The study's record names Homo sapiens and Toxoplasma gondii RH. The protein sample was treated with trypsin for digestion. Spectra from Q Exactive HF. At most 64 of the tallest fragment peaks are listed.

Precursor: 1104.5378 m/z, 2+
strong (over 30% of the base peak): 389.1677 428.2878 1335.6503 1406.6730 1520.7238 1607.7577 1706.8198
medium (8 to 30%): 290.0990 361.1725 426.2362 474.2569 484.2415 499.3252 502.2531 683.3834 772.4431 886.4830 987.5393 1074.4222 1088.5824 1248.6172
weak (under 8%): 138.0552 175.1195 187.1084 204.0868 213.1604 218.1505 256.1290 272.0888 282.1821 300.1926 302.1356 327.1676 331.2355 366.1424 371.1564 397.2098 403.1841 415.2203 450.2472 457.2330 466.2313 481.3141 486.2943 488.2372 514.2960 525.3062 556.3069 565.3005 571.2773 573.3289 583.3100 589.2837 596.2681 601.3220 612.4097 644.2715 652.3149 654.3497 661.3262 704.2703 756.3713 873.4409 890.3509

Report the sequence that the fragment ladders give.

The uncharged mass of the precursor at m/z 1104.5378 (2+) is 2207.061 Da.

Here is the y series, read from the C-terminus and starting from water plus a proton (19.018):
y2 218.1505: +199.1327 = a gap that could be A + K
y3 331.2355: +113.0850 = L/I
y4 428.2878: +97.0523 = P
y5 499.3252: +71.0374 = A
y6 612.4097: +113.0845 = L/I
y7 772.4431: +160.0334 = C(+57.02)
y8 886.4830: +114.0399 = N
y9 987.5393: +101.0563 = T
y10 1088.5824: +101.0431 = T
y11 1248.6172: +160.0348 = C(+57.02)
y12 1335.6503: +87.0331 = S
y13 1406.6730: +71.0227 = A
y14 1520.7238: +114.0508 = N
y15 1607.7577: +87.0339 = S
y16 1706.8198: +99.0621 = V
Step from the last y ion to MH+: 501.25 = unidentified residues

b ladder from the N-terminus, baseline proton = 1.007:
b ion 290.0990: +289.0917 = a gap that could be C(+57.02) + E
b ion 389.1677: +99.0687 = V
b ion 502.2531: +113.0854 = L/I
b ion 601.3220: +99.0689 = V
b ion 873.4409: +272.1189 = unidentified residues

Partial sequence: [289.0917 Da]VLVSNASC[+57.0215]TTNC[+57.0215]LAPL[199.1327 Da]. Leu and Ile weigh the same, so both are written L.

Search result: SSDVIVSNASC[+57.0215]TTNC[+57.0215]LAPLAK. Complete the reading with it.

SSD accounts for the 289.0917 gap (calc. 289.091).
AK accounts for the 199.1327 gap (calc. 199.132).
The peptide's calculated mass is 2207.056 Da.

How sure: very strong, 99%
Fragment assignments: 218.1505 y2; 331.2355 y3; 428.2878 y4; 499.3252 y5; 612.4097 y6; 772.4431 y7; 886.4830 y8; 987.5393 y9; 1088.5824 y10; 1248.6172 y11; 1335.6503 y12; 1406.6730 y13; 1520.7238 y14; 1607.7577 y15; 1706.8198 y16; 290.0990 b3; 389.1677 b4; 502.2531 b5; 601.3220 b6; 873.4409 b9; 272.0888 b3-H2O; 371.1564 b4-H2O; 484.2415 b5-H2O; 583.3100 b6-H2O; 361.1725 a4; 474.2569 a5; 573.3289 a6; 187.1084 internal VS; 213.1604 internal VI; 282.1821 internal LAP; 300.1926 internal IVS; 302.1356 internal SDV; 415.2203 internal SDVI